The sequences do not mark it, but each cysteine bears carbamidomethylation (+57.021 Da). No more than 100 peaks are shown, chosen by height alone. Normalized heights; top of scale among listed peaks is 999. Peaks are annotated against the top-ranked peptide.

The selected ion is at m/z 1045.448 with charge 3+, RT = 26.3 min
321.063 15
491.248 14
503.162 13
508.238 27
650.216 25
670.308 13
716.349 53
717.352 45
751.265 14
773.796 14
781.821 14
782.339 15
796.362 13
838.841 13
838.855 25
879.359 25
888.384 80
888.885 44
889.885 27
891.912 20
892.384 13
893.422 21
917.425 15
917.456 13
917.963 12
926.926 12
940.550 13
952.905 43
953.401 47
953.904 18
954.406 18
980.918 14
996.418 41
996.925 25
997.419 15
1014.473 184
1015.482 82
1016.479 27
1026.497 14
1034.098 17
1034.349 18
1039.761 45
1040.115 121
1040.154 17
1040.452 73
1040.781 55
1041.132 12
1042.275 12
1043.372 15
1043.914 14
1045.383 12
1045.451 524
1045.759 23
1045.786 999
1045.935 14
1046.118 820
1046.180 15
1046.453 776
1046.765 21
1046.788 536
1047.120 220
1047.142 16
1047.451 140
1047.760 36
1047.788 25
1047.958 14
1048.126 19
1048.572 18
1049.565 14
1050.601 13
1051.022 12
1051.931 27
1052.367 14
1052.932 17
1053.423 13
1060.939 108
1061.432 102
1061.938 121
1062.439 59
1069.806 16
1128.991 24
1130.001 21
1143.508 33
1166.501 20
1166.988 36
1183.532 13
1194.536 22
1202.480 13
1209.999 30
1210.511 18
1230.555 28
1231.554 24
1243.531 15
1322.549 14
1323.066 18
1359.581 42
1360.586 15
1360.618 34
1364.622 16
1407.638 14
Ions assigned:
ion	m/z
y4+	491.248
y6+ +PQ	716.349
y8+ +NS	917.425
y9+ +P	1014.473
y10+ +E	1143.508
y11+ +S	1230.555
y12+ +E	1359.581
y16++	891.912
y25++	1407.638
b2+ +CC	321.063
b5+ +SLE	650.216
b6+ +T	751.265
b7+ +K	879.359
b13++	781.821
b14++ +N	838.855
b15++ +V	888.384
b16++ +E	952.905
b17++ +S	996.418
b18++ +E	1060.939
b20++ +PN	1166.501
b21++ +S	1209.999
b23++ +PQ	1322.549
y17-NH3++	926.926
y21-H2O++	1183.532
b4-H2O+	503.162
b18-H2O++	1051.931
prec-NH3+++	1039.761
prec+++	1045.451
y6+ iso1	717.352
b15++ iso1	888.885
b16++ iso1	953.401
b16++ iso2	953.904
b16++ iso3	954.406
b17++ iso1	996.925
b17++ iso2	997.419
y9+ iso1	1015.482
y9+ iso2	1016.479
prec+++ iso1	1045.786
prec+++ iso2	1046.118
prec+++ iso3	1046.453
b18++ iso1	1061.432
b18++ iso2	1061.938
b18++ iso3	1062.439
b21++ iso1	1210.511
y11+ iso1	1231.554
y12+ iso1	1360.586
First choice: CCSLETKPECSPLNVESEPNSPQTQDK
Certainty: 0.99
Modifications: only the fixed ones
Monoisotopic mass: 3133.3638 Da
Explained intensity: 71%
Backbone bonds with an ion: 15 of 26
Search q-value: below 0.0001
Observed mass: 3133.322 Da
Stretches of unproven order: S3-E5, P8-S11, P12-L13, P22-Q23, T24-K27

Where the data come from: The sample: organism: Macaca fascicularis; material: sperm. The protein sample was treated with trypsin for digestion. Spectrometer: timsTOF Pro.